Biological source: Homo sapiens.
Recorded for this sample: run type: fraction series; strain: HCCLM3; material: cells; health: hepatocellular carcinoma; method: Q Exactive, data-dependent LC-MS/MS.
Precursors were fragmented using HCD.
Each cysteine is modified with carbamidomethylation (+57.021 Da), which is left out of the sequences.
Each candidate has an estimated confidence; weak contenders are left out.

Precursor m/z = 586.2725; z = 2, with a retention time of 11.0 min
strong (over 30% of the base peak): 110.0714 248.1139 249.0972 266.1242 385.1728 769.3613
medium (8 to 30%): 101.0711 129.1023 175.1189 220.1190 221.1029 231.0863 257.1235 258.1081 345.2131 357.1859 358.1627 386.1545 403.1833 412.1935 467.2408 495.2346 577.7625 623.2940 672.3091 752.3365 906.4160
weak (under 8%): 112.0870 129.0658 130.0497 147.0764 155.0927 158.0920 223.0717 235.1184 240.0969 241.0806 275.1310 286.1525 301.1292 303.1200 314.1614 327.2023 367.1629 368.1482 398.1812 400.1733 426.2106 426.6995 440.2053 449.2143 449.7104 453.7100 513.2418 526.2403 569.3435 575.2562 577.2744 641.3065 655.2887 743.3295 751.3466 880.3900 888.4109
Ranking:
1) QHHPPYHQQ (99%)
Elemental formula: C52H70N18O14; Calculated monoisotopic mass: 1170.5319 Da; Mass error: -1.2 ppm; Matched intensity: 73%; Cleavages seen: 7 of 8; Species: Homo sapiens
Fragment matches:
* 101.07 = a1
* 110.07 = H immonium
* 129.07 = y1-H2O
* 130.05 = y1-NH3
* 147.08 = y1
* 235.12 = internal HP
* 248.11 = b2-H2O
* 249.10 = b2-NH3
* 257.12 = y2-H2O
* 258.11 = y2-NH3
* 266.12 = b2
* 275.13 = y2
* 301.13 = internal YH
* 385.17 = b3-H2O
* 386.15 = b3-NH3
* 398.18 = internal PYH
* 403.18 = b3
* 412.19 = y3
* 440.21 = b7-H2O^2
* 453.71 = y7^2
* 495.23 = internal HPPY
* 513.24 = b8^2
* 526.24 = internal PYHQ
* 575.26 = y4
* 577.76 = prec-NH3^2
* 623.29 = internal PPYHQ
* 655.29 = y5-NH3
* 672.31 = y5
* 743.33 = b6-NH3
* 752.34 = y6-NH3
* 769.36 = y6
* 880.39 = b7-NH3
* 906.42 = y7